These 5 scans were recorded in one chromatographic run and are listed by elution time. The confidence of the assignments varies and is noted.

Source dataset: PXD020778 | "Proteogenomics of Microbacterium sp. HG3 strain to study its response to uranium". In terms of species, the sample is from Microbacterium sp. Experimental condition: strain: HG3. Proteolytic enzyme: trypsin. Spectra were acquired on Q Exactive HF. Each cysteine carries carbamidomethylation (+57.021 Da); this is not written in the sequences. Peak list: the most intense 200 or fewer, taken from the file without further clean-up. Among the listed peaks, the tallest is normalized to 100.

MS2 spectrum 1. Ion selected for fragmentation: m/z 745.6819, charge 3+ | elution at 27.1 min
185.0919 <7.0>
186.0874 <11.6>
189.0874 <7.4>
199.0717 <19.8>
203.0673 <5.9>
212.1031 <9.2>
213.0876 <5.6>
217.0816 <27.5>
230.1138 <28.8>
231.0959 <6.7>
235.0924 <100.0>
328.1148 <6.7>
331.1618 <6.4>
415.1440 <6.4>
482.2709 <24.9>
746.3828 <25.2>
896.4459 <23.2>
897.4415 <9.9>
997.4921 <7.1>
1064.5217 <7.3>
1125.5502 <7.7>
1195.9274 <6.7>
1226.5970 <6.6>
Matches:
1) RPVEPSTETQTTQISDTESE - strong
Mods: none; Formula: C90H147N25O41; Error: +2.3 ppm; Intensity explained: 77%
Labelled peaks: y2 (235.09); b4 (482.27); b8 (896.45); b9 (997.49); b10 (1125.55); b11 (1226.60); y2-H2O (217.08); int. PS (185.09); int. ST (189.09); int. SD (203.07); int. TQ-H2O (212.10); int. TE-H2O (213.09); int. TQ (230.11); int. TE (231.10); int. TQT (331.16); b8 isotope (897.44)

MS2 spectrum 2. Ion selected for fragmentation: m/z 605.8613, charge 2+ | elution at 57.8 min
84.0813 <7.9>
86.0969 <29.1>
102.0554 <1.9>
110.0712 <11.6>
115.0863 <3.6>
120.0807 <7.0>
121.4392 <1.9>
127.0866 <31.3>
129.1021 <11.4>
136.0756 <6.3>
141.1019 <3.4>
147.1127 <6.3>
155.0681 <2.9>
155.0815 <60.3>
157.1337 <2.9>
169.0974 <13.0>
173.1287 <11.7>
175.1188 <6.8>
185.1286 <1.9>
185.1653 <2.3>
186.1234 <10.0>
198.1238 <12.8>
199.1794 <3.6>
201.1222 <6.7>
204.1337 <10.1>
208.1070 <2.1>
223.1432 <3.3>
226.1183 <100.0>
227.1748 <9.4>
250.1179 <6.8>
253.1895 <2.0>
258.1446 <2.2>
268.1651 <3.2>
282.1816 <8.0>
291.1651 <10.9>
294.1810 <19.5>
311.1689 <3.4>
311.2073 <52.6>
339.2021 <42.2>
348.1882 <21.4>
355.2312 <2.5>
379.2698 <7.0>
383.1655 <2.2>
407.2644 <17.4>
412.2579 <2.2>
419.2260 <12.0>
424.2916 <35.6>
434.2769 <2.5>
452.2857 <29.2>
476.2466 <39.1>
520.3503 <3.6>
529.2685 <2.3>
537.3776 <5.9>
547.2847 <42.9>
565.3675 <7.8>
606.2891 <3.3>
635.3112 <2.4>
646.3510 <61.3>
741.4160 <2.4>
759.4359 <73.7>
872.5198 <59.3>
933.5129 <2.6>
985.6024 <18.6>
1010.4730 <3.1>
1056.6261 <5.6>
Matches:
1) GPALLIVAGAGSGK - very strong
Mods: none; Formula: C54H95N15O16; Error: -0.1 ppm; Intensity explained: 84%
Labelled peaks: y1 (147.11); y2 (204.13); y3 (291.17); y4 (348.19); y5 (419.23); y6 (476.25); y7 (547.28); y8 (646.35); y9 (759.44); y10 (872.52); y11 (985.60); b2 (155.08); b3 (226.12); b4 (339.20); b5 (452.29); b6 (565.37); y1-H2O (129.10); y2-H2O (186.12); y7-H2O (529.27); b3-H2O (208.11); b5-H2O (434.28); a2 (127.09); a3 (198.12); a4 (311.21); a5 (424.29); a6 (537.38); int. PA-CO (141.10); int. AL-CO (157.13); int. PA (169.10); int. AL (185.13); int. LL-CO (199.18); int. LL (227.17); int. PAL (282.18); immonium K-NH3 (84.08); immonium L/I (86.10)

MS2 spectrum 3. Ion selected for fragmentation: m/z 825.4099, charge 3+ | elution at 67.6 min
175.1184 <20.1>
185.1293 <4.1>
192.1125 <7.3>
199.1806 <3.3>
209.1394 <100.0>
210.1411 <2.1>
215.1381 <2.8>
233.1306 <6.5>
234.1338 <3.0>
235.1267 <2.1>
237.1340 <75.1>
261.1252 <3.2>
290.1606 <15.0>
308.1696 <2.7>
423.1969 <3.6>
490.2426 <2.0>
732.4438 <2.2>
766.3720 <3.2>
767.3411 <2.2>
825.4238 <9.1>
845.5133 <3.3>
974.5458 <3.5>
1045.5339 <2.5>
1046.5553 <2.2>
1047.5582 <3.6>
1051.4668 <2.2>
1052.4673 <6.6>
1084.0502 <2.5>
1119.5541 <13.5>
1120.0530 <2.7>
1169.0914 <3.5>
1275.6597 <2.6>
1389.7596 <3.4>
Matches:
1) HVADFAETSAAERDELAPLYLR - strong
Mods: none; Formula: C109H168N30O36; Error: -6.4 ppm; Intensity explained: 79%
Labelled peaks: y1 (175.12); y6 (732.44); y7 (845.51); y8 (974.55); y19^2 (1084.05); y20^2 (1119.55); y21^2 (1169.09); b2 (237.13); b3 (308.17); b4 (423.20); b3-H2O (290.16); a2 (209.14); int. LA (185.13); a2 isotope (210.14); y20^2 isotope (1120.05)

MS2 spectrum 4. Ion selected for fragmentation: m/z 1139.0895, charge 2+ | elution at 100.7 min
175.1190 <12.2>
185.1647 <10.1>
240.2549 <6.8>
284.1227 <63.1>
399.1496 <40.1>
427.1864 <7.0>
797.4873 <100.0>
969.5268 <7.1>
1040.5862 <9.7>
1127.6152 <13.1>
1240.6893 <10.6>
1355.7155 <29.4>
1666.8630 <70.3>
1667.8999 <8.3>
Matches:
1) IVDPADPDVDLSAGDPGELLLR - strong
Mods: none; Formula: C99H161N25O36; Error: +4.8 ppm; Intensity explained: 92%
Labelled peaks: y1 (175.12); y7 (797.49); y9 (969.53); y11 (1127.62); y12 (1240.69); y13 (1355.72); y16 (1666.86); a2 (185.16); int. DPA (284.12); int. DPAD (399.15)

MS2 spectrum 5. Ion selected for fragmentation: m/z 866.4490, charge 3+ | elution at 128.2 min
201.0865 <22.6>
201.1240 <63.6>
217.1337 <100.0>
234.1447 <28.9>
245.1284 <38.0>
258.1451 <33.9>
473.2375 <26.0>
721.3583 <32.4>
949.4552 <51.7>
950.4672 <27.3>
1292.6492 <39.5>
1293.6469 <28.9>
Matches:
1) SLGLTGFEATLSGAPFVEVMAEGVSK - weak
Labelled peaks: y2 (234.14); y7 (721.36); y9 (949.46); y12 (1292.65); b2 (201.12); b3 (258.15); int. EA (201.09); int. PF-CO (217.13); int. PF (245.13); int. PFVE (473.24); y12 isotope (1293.65)